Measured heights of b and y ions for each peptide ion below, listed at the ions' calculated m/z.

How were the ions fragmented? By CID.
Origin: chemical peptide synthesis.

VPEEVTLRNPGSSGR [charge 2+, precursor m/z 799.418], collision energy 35
319.172; 2 "y3",
326.171; 4 "b3",
406.204; 4 "y4",
455.214; 18 "b4",
463.226; 5 "y5",
472.257; 3 "y9^2",
519.783; 2 "b9^2",
522.781; 3 "y10^2",
554.282; 8 "b5",
560.279; 50 "y6",
568.309; 1 "b10^2",
572.315; 58 "y11^2",
596.820; 5 "b11^2",
636.836; 100 "y12^2",
640.336; 3 "b12^2",
655.330; 4 "b6",
674.322; 45 "y7",
683.852; 5 "b13^2",
701.358; 26 "y13^2",
712.362; 3 "b14^2",
749.884; 21 "y14^2",
768.414; 16 "b7",
830.423; 2 "y8",
924.515; 24 "b8",
943.507; 3 "y9",
1038.558; 35 "b9",
1044.554; 6 "y10",
1135.611; 1 "b10",
1143.623; 1 "y11",
1192.632; 6 "b11",
1279.664; 3 "b12",
1366.696; 4 "b13",
1423.718; 14 "b14"

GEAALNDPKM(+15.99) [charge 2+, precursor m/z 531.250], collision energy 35
166.053; 8 "y1",
187.071; 18 "b2",
258.108; 26 "b3",
294.148; 5 "y2",
329.146; 24 "b4",
367.181; 6 "y6^2",
391.201; 93 "y3",
402.700; 2 "y7^2",
438.218; 40 "y8^2",
442.230; 37 "b5",
448.727; 1 "b9^2",
506.228; 37 "y4",
556.273; 9 "b6",
620.271; 100 "y5",
671.299; 40 "b7",
733.355; 64 "y6",
804.392; 30 "y7",
875.429; 22 "y8",
896.447; 18 "b9"

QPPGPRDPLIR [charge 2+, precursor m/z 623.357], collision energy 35
498.340; 100 "y4",
510.801; 7 "y9^2",
559.327; 2 "y10^2",
613.367; 8 "y5",
748.374; 83 "b7",
1071.595; 4 "b10",
1117.648; 2 "y10"

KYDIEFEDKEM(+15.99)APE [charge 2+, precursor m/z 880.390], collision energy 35
245.113; 4 "y2",
292.166; 6 "b2",
316.150; 11 "y3",
407.193; 17 "b3",
463.186; 4 "y4",
520.277; 15 "b4",
556.234; 2 "y9^2",
592.228; 4 "y5",
620.756; 9 "y10^2",
649.319; 43 "b5",
677.298; 13 "y11^2",
720.323; 47 "y6",
722.819; 17 "b11^2",
734.811; 6 "y12^2",
758.337; 85 "b12^2",
796.388; 36 "b6",
806.864; 100 "b13^2",
816.343; 34 "y13^2",
835.350; 34 "y7",
925.430; 40 "b7",
964.393; 28 "y8",
1040.457; 55 "b8",
1111.461; 49 "y9",
1168.552; 19 "b9",
1240.504; 30 "y10",
1297.595; 17 "b10",
1353.588; 21 "y11",
1444.630; 26 "b11",
1468.615; 15 "y12",
1515.667; 96 "b12",
1631.678; 11 "y13"

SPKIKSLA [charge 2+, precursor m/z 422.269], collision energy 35
185.092; 15 "b2",
203.139; 9 "y2",
277.687; 3 "b5^2",
290.171; 4 "y3",
313.187; 13 "b3",
321.203; 44 "b6^2",
330.226; 100 "y6^2",
377.745; 91 "b7^2",
378.753; 51 "y7^2",
418.266; 1 "y4",
426.271; 12 "b4",
531.350; 35 "y5",
554.366; 23 "b5",
641.398; 9 "b6",
659.445; 31 "y6",
754.482; 4 "b7",
756.498; 1 "y7"